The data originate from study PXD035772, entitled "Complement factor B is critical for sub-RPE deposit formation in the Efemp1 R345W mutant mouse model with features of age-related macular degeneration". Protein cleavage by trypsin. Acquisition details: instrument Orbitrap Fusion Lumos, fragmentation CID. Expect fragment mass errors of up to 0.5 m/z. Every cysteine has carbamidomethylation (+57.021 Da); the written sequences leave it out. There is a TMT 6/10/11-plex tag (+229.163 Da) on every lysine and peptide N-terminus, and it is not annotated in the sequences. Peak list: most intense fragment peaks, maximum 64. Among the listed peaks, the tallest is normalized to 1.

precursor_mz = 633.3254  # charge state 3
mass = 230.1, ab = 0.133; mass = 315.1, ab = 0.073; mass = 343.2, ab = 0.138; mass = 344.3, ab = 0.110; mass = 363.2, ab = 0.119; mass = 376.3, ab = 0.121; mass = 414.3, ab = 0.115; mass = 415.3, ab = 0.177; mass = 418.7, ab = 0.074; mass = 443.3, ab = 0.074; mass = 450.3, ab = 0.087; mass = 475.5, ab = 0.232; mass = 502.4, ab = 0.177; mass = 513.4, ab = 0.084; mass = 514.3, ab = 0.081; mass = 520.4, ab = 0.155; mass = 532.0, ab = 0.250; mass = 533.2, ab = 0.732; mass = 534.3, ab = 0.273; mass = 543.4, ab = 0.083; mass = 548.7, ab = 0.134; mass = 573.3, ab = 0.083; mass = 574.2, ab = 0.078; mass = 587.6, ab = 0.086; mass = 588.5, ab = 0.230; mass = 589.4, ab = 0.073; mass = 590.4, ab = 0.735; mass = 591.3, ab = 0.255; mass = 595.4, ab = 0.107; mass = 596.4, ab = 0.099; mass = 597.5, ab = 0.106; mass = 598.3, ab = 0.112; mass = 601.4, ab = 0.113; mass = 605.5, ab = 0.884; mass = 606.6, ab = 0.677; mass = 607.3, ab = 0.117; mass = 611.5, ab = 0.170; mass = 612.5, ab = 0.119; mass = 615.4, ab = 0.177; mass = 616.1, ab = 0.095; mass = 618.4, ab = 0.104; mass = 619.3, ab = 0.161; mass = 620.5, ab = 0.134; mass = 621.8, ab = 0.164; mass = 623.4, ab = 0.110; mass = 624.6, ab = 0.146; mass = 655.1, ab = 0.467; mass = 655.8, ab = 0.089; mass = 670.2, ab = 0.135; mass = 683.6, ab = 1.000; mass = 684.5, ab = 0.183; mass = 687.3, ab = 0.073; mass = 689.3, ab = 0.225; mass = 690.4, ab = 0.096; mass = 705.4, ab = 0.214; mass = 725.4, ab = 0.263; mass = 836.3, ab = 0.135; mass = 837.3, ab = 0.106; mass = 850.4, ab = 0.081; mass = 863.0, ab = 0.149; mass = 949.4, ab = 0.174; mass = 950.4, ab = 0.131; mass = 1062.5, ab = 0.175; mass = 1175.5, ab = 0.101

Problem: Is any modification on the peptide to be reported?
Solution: The answer is yes: oxidation on M11.

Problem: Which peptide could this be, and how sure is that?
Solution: GTGSSSSGVLM[+15.9949]VGPNFR
Estimated probability: 0.99
Alternatives: nothing close

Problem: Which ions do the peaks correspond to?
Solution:
* 533.2 = y4
* 590.4 = y5 +G
* 689.3 = y6 +V
* 836.3 = y7 +M[+15.9949]
* 418.7 = y7(2+)
* 619.3 = b5
* 850.4 = b8 +SSG
* 1062.5 = b10 +VL
* 532.0 = b10(2+)
* 605.5 = b11(2+) +M[+15.9949]
* 655.1 = b12(2+) +V
* 1175.5 = y11-NH3
* 475.5 = y8(2+) or b9(2+)
* 683.6 = b13(2+) or y13(2+)
* 949.4 = y8 or b9
* 534.3 = y4 M+1
* 591.3 = y5 M+1
* 690.4 = y6 M+1

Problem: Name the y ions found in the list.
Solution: y4, y5, y6 and y7.

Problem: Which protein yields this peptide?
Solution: Casein kinase I isoform gamma-3 (Csnk1g3, Q8C4X2), residues 28 to 44.

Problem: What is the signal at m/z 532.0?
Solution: m/z 532.0: b10(2+), the first 10 residues (GTGSSSSGVL), charge 2+.

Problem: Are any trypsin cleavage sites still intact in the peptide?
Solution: It has none.